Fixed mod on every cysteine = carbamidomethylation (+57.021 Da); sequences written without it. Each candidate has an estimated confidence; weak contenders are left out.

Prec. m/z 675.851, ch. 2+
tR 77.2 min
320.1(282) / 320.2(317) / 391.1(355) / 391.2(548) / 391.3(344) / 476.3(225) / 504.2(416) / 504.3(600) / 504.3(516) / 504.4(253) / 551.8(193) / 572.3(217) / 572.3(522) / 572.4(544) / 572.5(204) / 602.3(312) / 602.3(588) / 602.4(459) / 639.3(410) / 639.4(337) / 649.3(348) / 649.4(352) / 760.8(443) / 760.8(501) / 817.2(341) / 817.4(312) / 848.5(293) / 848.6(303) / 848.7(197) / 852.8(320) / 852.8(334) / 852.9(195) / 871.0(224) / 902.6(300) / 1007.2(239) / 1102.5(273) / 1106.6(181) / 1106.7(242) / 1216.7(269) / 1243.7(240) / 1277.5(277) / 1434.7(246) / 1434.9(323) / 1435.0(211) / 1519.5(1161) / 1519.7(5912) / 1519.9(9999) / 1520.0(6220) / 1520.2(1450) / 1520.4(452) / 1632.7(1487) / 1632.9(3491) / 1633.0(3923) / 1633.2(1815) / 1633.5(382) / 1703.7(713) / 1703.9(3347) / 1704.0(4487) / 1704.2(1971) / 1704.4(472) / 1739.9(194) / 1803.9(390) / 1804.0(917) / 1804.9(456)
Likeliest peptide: FPEEYIPSLAGK (probable)
PTMs: none | Monoisotopic mass: 1349.6867 Da | Explained intensity: 3% | Bond coverage: 4 of 11 | Protein match: Trigger factor (tig, Q6MTF5) | Residues: 222-233
Peak identities:
  572.4 y6
  848.6 y8
  1106.7 y10
  602.3 y11++

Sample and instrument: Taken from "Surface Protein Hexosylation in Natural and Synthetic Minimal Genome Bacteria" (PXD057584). Organisms in this study: Mycoplasmoides genitalium G37 and Mycoplasma mycoides subsp. capri str. GM12. The study tests whether the surface protein hexosylation system, which uses hexoses cleaved from exogenous oligosaccharides, is conserved in minimal-genome mycoplasmas, including the synthetic minimal bacterium JCVI-Syn3A. Membrane-enriched proteins were digested and analysed by LC-MS/MS to find hexosylated peptides and sites. Conditions of this sample: strain: JCVI-Syn3A; material: membrane-enriched cell fraction; genotype: synthetic minimal genome; medium: SP4 medium with 3 mg/mL maltose; time: stationary phase; extract: trypsin/Lys-C digest, C18 cleanup. Protease: trypsin. Spectra from LTQ Orbitrap Velos Pro. MS2 resolution: low (0.5 m/z tolerance).